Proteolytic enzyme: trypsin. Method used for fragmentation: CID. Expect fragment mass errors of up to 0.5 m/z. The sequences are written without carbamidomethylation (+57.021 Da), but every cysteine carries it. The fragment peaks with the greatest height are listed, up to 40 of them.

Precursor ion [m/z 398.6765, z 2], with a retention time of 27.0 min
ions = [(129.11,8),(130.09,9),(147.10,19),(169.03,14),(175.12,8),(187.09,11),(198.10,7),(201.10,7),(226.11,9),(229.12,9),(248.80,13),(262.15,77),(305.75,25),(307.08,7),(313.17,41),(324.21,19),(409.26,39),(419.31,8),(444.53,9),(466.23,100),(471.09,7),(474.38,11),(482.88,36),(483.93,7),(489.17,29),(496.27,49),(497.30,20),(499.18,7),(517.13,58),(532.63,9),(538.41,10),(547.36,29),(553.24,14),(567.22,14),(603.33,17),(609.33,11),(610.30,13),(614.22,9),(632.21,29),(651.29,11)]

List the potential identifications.
  EGGSGFDK [0.99]

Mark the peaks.
147.10 is y(1), 262.15 is y(2), 409.26 is y(3), 466.23 is y(4), 553.24 is y(5), 610.30 is y(6), 305.75 is y(6)^2, 187.09 is b(2), 129.11 is y(1)-H2O, 130.09 is y(1)-NH3, 169.03 is b(2)-H2O, 226.11 is b(3)-H2O, 313.17 is b(4)-H2O, 517.13 is b(6)-H2O, 632.21 is b(7)-H2O